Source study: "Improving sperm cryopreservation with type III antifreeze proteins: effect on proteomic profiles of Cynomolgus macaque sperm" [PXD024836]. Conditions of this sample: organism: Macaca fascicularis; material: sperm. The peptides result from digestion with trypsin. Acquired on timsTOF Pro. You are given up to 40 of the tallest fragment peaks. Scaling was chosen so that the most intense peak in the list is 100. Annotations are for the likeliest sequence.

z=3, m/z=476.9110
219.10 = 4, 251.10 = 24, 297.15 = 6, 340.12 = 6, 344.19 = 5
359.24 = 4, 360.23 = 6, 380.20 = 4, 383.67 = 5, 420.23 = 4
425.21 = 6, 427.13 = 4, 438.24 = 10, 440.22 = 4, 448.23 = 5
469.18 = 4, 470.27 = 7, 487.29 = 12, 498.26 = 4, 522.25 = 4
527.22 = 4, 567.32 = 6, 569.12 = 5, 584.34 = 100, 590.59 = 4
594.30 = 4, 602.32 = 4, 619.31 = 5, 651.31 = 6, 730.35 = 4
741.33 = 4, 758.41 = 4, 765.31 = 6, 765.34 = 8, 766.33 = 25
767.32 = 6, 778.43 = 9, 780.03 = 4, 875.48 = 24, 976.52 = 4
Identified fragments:
y5 584.34
a2 251.10
y8 875.48
y4 487.29
y8++ 438.24
y7 778.43
y4-NH3 470.27
y5-NH3 567.32
b5 651.31
b11-NH3++ 619.31
y3 359.24
int KPGH 420.23
Sequences that fit:
1. DYFKPGHPQALR 90%
Calculated monoisotopic mass: 1427.7310 Da; Precursor mass error: -13.8 ppm; Share of listed intensity explained: 58%; Observed mass: 1427.711 Da